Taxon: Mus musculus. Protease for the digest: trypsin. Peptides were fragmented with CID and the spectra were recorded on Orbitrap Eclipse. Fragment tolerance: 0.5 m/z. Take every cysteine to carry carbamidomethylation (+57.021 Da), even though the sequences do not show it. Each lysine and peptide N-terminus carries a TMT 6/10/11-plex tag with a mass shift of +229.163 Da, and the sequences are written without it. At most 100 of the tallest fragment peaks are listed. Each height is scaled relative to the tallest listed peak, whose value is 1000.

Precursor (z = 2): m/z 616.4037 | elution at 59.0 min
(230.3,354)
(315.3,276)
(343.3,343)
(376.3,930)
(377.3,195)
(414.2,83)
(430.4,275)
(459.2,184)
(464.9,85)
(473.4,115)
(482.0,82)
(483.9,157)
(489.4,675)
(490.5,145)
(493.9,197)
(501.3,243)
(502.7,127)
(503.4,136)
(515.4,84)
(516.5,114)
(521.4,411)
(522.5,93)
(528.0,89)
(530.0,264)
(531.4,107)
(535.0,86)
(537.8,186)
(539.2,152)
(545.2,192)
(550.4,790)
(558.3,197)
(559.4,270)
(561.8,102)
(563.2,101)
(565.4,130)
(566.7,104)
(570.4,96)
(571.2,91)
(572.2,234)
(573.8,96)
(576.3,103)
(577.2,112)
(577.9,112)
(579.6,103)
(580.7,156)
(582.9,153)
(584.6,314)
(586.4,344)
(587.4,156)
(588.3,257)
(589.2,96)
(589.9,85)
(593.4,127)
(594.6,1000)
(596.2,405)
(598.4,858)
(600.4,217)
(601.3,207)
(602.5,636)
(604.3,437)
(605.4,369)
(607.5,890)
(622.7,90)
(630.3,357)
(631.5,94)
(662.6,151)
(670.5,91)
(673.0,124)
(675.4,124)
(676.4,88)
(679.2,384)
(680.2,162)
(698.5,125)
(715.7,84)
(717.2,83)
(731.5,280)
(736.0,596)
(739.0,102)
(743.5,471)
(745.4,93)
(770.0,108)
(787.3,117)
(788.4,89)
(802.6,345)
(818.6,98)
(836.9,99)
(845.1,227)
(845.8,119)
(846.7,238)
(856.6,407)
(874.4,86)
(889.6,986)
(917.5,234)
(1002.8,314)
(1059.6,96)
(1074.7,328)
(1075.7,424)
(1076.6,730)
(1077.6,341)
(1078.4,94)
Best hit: LSAELLK
Certainty: highly likely
Formula: C51[13C]8H104N10[15N]2O15 | Theoretical neutral mass: 1230.7953 Da | Precursor mass error: -2.0 ppm | Share of listed intensity explained: 32% | Cleavages seen: 6 of 6 | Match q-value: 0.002 | Stretches of unproven order: none
Ions assigned:
a1 315.3
b1 343.3
y1 376.3
y1 iso1 377.3
b2 430.4
a3 473.4
y2 489.4
y2 iso1 490.5
b3 501.3
y3-H2O 584.6
y3 602.5
p-H2O²⁺ 607.5
b4 630.3
b4 iso1 631.5
y4 731.5
b5 743.5
y5 802.6
b6 856.6
y6 889.6